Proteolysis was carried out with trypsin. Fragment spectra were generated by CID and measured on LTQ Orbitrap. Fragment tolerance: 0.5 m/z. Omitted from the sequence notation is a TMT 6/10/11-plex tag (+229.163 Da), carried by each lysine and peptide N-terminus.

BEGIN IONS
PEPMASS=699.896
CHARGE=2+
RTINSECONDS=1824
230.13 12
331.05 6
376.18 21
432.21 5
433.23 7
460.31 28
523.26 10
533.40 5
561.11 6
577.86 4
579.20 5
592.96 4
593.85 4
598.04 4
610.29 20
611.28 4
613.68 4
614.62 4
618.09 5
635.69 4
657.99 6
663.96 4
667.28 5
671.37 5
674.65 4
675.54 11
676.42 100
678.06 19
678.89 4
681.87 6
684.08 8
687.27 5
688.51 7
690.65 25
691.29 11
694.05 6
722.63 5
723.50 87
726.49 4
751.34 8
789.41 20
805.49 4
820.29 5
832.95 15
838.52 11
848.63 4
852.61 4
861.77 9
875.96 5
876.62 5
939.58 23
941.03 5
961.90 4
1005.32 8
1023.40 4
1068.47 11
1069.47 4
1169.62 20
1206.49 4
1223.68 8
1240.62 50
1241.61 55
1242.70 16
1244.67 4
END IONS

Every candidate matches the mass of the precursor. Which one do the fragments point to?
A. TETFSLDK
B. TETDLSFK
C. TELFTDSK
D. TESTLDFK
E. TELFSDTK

B, sequence TETDLSFK. Matched b and y fragment ions: 9 for A, 14 for B, 8 for C, 10 for D and 7 for E.

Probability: 98%
Labelled peaks: 376.18 (y1); 523.26 (y2); 610.29 (y3); 723.50 (y4); 838.52 (y5); 939.58 (y6); 1068.47 (y7); 331.05 (b1); 460.31 (b2); 676.42 (b4); 789.41 (b5); 876.62 (b6); 1023.40 (b7); 432.21 (a2); 533.40 (a3); 611.28 (y3 M+1); 1069.47 (y7 M+1)